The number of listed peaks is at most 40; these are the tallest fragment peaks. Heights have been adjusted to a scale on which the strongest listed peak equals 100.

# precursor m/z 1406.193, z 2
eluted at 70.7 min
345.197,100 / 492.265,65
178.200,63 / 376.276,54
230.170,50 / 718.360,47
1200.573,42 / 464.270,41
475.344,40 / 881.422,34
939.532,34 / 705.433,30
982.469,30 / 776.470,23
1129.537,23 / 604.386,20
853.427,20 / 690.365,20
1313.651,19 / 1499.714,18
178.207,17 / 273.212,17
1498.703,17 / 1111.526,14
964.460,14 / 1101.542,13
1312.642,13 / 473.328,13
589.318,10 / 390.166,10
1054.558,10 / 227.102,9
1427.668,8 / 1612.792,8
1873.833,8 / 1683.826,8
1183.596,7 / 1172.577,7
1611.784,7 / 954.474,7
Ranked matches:
* [+229.1629]-DFPEYTFAIADEEDYATEVK[+229.1629] (very high, 99%)
Modifications: a TMT 6/10/11-plex tag on the N-terminus and a TMT 6/10/11-plex tag on K20; Elemental formula: C123[13C]8H189N23[15N]2O43; Intensity explained: 87%; Bonds covered: 19 of 19; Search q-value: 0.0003; Organism: Mus musculus; Order taken from the database: none
Interpreted peaks:
345.197,100 b1 / 492.265,65 b2
178.200,63 none / 376.276,54 y1
230.170,50 whole tag / 718.360,47 b4
1200.573,42 b8 / 464.270,41 a2
475.344,40 y2 / 881.422,34 b5
939.532,34 y6 / 705.433,30 y4
982.469,30 b6 / 776.470,23 y5
1129.537,23 b7 / 604.386,20 y3
853.427,20 a5 / 690.365,20 a4
1313.651,19 b9 / 1499.714,18 b11
178.207,17 none / 273.212,17 none
1498.703,17 y11 / 1111.526,14 b7-H2O
964.460,14 b6-H2O / 1101.542,13 a7
1312.642,13 y9 / 473.328,13 none
589.318,10 b3 / 390.166,10 internal-PEY
1054.558,10 y7 / 227.102,9 internal-PE
1427.668,8 y10 / 1612.792,8 y12 isotope
1873.833,8 none / 1683.826,8 none
1183.596,7 y8 / 1172.577,7 a8
1611.784,7 y12 / 954.474,7 a6

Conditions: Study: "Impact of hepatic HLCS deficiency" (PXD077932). Material from Mus musculus was analysed. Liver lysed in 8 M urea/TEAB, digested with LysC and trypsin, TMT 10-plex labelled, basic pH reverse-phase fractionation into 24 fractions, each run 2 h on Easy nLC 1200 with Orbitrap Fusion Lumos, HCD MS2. Sample details: run type: fraction series; material: liver; genotype: Hlcs floxed; time: 24 h fasted; tmt mix: eGFP-injected control and iCre-injected Hlcs liver knockout; fraction: 17. Protease: trypsin. Spectra were recorded on Orbitrap Fusion Lumos using HCD fragmentation.